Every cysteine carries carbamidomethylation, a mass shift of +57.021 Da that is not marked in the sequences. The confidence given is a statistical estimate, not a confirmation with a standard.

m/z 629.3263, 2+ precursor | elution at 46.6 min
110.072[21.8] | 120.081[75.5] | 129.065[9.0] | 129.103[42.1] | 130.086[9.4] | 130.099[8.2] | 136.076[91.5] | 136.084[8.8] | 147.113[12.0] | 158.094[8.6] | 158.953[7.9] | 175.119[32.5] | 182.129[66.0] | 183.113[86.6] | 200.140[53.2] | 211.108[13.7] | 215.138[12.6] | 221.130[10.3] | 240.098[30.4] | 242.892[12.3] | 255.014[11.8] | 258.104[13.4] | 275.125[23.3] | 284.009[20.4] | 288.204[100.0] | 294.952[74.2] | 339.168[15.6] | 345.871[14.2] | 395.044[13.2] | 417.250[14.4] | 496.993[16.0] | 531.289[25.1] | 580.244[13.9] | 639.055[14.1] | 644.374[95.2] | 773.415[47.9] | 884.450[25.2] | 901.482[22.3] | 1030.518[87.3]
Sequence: QVEQELNELR (confidence 0.99)
Modified residues: none
Formula: C52H88N16O20
Calculated monoisotopic mass: 1256.6361 Da
Precursor mass error: +1.6 ppm
Share of listed intensity explained: 43%
Bond coverage: 8 of 9
Stretches of unproven order: Q1-V2
Fragment ions:
- y_1, 175.119
- y_2, 288.204
- y_3, 417.250
- y_4, 531.289
- y_5, 644.374
- y_6, 773.415
- y_7, 901.482
- y_8, 1030.518
- y_1-NH3, 158.094
- y_7-NH3, 884.450
- b_2-NH3, 211.108
- b_3-H2O, 339.168
- a_2, 200.140

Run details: The biological material was derived from Homo sapiens. Which fragmentation method? HCD.